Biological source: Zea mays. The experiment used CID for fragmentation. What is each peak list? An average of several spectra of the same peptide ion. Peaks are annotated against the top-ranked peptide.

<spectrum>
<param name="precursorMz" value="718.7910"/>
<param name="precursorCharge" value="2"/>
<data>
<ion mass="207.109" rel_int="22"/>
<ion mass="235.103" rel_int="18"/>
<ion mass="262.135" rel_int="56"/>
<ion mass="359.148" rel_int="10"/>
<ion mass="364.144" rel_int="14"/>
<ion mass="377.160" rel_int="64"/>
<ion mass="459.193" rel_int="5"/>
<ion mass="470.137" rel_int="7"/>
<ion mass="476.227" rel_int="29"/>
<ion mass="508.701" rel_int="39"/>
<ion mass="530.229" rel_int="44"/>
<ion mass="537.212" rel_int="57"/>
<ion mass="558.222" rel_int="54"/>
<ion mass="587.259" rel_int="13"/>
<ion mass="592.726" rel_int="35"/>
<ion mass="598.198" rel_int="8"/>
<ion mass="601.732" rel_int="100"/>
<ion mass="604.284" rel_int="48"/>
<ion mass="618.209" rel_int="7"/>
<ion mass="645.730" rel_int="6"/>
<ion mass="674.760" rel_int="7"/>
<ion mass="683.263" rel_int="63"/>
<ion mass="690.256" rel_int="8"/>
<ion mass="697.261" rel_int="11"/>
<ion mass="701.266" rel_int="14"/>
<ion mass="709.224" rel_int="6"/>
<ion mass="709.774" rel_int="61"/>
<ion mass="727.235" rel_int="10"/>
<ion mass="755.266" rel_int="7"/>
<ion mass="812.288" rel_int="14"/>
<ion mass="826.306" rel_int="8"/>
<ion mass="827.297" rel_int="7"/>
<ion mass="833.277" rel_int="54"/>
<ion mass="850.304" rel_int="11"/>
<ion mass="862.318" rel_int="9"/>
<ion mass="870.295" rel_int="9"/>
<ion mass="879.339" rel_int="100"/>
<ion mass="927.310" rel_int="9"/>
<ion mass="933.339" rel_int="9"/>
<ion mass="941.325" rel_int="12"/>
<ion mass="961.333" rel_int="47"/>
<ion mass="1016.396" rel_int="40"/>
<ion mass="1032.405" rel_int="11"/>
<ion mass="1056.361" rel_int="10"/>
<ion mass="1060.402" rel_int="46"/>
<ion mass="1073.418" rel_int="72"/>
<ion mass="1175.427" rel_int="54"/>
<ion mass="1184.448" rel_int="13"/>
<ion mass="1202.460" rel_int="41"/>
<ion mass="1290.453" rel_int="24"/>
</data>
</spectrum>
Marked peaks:
mz,ion
262.135,y2+
377.160,y3+
476.227,y4+
604.284,y5+
879.339,y7+
1016.396,y8+
508.701,y8++
1073.418,y9+
537.212,y9++
1202.460,y10+
601.732,y10++
683.263,y11++
235.103,b2+
364.144,b3+
558.222,b5+
833.277,b7+
961.333,b8+
1060.402,b9+
1175.427,b10+
1290.453,b11+
645.730,b11++
359.148,y3-H2O+
587.259,y5-NH3+
862.318,y7-NH3+
1184.448,y10-H2O+
592.726,y10-H2O++
207.109,a2+
530.229,a5+
933.339,a8+
1032.405,a9+
709.774,precursor-H2O++
470.137,int(GHC(cam)D)
Likeliest peptide: AYEGHC(cam)DQVDDK
Assignment confidence: 0.99
Modified residues: carbamidomethylation on C6
Formula: C58H85N17O24S
Backbone bonds with an ion: 10 of 11
Order taken from the database: C6-D7